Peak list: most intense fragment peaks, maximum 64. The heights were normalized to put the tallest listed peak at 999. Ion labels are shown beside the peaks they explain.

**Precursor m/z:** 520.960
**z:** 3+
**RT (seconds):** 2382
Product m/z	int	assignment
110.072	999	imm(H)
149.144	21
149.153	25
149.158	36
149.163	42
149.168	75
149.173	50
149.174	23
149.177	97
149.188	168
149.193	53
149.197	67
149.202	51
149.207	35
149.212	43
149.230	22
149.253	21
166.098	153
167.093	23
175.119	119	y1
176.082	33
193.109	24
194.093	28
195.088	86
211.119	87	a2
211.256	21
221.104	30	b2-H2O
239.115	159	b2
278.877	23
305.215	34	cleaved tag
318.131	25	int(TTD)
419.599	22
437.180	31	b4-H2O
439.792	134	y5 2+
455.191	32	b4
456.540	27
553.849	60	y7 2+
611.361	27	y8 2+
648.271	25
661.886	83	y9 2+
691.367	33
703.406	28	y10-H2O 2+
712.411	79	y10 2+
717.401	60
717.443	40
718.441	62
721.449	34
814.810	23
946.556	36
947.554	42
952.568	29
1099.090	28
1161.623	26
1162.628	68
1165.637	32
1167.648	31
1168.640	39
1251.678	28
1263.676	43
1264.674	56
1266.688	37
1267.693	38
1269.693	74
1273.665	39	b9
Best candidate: HTTDLDASK(tmtpro)IR
Confidence in the match: high, 99%
Close rivals: none found
Modified residues: a TMTpro tag on K9; Chemical formula: C60[13C]7H114N18[15N]2O22; Matched intensity: 48%; From protein: Creatine kinase U-type, mitochondrial (Ckmt1, P30275); Order taken from the database: L5-D6, A7-K9

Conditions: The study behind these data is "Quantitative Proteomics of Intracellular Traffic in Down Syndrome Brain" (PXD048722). Sampled organism(s): Mus musculus. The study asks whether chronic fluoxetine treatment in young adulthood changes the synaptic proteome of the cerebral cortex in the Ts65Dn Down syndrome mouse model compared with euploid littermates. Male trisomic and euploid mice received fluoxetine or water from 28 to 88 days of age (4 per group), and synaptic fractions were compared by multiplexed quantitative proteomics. Proteolysis: trypsin. The mass spectrometer used for acquisition was Orbitrap Fusion.